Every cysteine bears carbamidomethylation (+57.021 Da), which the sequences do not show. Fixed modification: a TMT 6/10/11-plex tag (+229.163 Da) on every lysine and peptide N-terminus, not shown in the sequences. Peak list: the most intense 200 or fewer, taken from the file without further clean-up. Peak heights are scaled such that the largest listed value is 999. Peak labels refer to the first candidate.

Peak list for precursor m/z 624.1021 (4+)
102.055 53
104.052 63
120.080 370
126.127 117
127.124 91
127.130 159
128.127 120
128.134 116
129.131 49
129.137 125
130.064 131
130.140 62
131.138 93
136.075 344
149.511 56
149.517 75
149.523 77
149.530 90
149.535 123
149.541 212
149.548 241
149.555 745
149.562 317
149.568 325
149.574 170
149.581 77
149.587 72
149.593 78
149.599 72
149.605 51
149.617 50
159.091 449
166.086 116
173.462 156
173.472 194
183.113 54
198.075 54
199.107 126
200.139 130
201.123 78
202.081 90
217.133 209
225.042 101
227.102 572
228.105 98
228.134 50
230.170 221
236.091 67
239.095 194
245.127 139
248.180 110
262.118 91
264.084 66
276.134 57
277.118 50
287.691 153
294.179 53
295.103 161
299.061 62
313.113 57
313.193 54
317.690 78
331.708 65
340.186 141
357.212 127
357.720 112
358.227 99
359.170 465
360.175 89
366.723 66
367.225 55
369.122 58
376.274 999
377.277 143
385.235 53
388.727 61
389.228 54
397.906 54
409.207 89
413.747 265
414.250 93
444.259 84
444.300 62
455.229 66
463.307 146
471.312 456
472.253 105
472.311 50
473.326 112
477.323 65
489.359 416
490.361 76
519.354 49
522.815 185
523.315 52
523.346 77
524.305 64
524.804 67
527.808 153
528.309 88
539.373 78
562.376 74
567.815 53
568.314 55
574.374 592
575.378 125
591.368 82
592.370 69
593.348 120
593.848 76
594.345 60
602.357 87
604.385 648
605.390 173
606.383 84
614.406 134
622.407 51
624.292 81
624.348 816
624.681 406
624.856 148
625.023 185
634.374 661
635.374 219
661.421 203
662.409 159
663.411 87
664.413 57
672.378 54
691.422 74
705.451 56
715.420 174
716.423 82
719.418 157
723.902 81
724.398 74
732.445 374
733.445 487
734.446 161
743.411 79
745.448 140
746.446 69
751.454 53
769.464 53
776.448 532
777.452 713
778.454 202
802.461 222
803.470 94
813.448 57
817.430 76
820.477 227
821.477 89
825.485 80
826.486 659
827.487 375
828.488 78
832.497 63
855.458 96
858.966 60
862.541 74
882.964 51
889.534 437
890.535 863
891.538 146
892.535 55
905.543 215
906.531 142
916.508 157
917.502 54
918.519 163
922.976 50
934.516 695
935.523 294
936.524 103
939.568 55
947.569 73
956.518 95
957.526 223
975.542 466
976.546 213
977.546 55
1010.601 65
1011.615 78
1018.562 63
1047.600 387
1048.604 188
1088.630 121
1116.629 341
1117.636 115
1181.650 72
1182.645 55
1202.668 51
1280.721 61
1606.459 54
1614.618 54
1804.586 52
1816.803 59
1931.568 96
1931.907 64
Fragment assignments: 376.274 y1 +K | 489.359 y2 +L | 604.385 y3 +D | 732.445 y4 +Q | 366.723 y4²⁺ | 918.519 y5 +W | 975.542 y6 +G | 1088.630 y7 +I | 1202.668 y8 +N | 723.902 y10²⁺ +PF | 358.227 b1 +Q | 471.312 b2 +L | 634.374 b3 +Y | 733.445 b4 +V | 820.477 b5 +S | 934.516 b6 +N | 1047.600 b7 +L | 357.720 y4-H2O²⁺ | 957.526 y6-H2O | 802.461 b5-H2O | 916.508 b6-H2O | 606.383 a3 | 705.451 a4 | 359.170 PFN internal | 472.253 NLPF internal | 120.080 imm F | 136.075 imm Y | 159.091 imm W | 230.170 whole tag | 126.127 tag reporter | 127.124 tag reporter | 127.130 tag reporter | 128.127 tag reporter | 128.134 tag reporter | 129.131 tag reporter | 129.137 tag reporter | 130.140 tag reporter | 131.138 tag reporter | 360.175 PFN internal isotope | 367.225 y4²⁺ isotope | 377.277 y1 isotope | 472.311 b2 isotope | 490.361 y2 isotope | 605.390 y3 isotope | 635.374 b3 isotope | 724.398 y10²⁺ isotope | 734.446 b4 isotope | 803.470 b5-H2O isotope | 821.477 b5 isotope | 935.523 b6 isotope | 936.524 b6 2nd isotope | 976.546 y6 isotope | 977.546 y6 2nd isotope | 1048.604 b7 isotope
Match: QLYVSNLPFNIGWQDLK - near certain, 99%
Modified residues: only the fixed ones; Molecular formula: C112[13C]8H183N25[15N]2O30; Precursor error: -1.6 ppm; Bond coverage: 15 of 16; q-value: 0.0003; Observed mass: 2492.379 Da; Order not fixed by the main ion series: P8-F9

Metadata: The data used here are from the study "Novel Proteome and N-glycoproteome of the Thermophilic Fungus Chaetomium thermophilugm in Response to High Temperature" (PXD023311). The analysed material came from Thermochaetoides thermophila. The peptides come from proteins digested with trypsin. How were the spectra acquired? On Q Exactive Plus, using HCD.